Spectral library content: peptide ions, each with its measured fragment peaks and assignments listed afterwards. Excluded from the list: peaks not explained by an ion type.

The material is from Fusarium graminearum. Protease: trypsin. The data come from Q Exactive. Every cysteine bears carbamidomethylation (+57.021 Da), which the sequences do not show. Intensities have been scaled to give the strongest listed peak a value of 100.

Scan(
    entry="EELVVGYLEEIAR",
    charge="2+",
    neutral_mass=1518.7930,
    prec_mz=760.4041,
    Mz=[136.08, 171.15, 175.12, 185.17, 199.14, 213.16, 215.14, 231.10, 241.08, 243.13, 246.16, 259.09, 320.16, 324.19, 334.17, 342.21, 354.17, 359.24, 372.18, 443.25, 453.23, 463.22, 470.27, 471.25, 488.28, 525.29, 552.30, 570.32, 609.33, 617.33, 730.41, 893.47, 932.48, 933.47, 950.50, 1031.55, 1049.57, 1148.63, 1261.72],
    rel_int=[4, 3, 9, 8, 3, 6, 2, 14, 12, 4, 4, 56, 2, 2, 2, 3, 28, 6, 44, 7, 9, 1, 1, 12, 8, 1, 1, 1, 1, 11, 15, 15, 2, 2, 100, 1, 96, 25, 9],
    annotation=["immonium Y", "internal VV-CO", "y1", "internal LV-CO", "internal VV", "internal LV", "internal EL-CO", "a2", "b2-H2O", "internal EL", "y2", "b2", "internal VGY", "internal ELV-H2O", "internal GYL", "internal ELV", "b3-H2O", "y3", "b3", "a4", "b4-H2O", "internal GYLE", "y4-H2O", "b4", "y4", "y9++", "b5-H2O", "b5", "b6-H2O", "y5", "y6", "y7", "y8-H2O", "y8-NH3", "y8", "y9-H2O", "y9", "y10", "y11"]
)
Confidence in the match: very strong